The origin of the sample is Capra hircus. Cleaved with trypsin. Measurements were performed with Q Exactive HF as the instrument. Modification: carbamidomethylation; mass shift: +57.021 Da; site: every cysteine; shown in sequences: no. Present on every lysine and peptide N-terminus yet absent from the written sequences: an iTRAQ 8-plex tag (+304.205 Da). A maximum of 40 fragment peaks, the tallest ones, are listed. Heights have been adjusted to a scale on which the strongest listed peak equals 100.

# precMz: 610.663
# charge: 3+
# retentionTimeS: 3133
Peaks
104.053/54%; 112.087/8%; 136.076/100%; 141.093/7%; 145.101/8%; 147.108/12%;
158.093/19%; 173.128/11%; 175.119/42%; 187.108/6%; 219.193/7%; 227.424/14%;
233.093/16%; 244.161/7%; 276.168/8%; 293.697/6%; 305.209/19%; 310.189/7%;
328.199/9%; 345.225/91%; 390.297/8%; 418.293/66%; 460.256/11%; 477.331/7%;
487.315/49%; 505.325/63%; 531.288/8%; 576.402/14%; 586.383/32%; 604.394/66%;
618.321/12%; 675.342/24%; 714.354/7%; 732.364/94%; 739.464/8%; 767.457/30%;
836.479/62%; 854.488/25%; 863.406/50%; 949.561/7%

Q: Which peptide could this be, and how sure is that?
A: ISVYSIMGGSADGLR (0.99)

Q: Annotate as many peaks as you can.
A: {"y1 +R": 175.119, "y3 +GL": 345.225, "y4 +D": 460.256, "y5 +A": 531.288, "y6 +S": 618.321, "y7 +G": 675.342, "y8 +G": 732.364, "y9 +M": 863.406, "b1 +I": 418.293, "b2 +S": 505.325, "b3 +V": 604.394, "b4 +Y": 767.457, "b5 +S": 854.488, "y1-NH3": 158.093, "y3-NH3": 328.199, "y8-H2O": 714.354, "b2-H2O": 487.315, "b3-H2O": 586.383, "b5-H2O": 836.479, "b6-H2O": 949.561, "a1": 390.297, "a2": 477.331, "a3": 576.402, "a4": 739.464, "internal SV": 187.108, "immonium M": 104.053, "immonium R-NH3": 112.087, "immonium Y": 136.076}

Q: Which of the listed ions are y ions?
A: y1, y3, y4, y5, y6, y7, y8 and y9.

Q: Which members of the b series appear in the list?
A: b1, b2, b3, b4 and b5.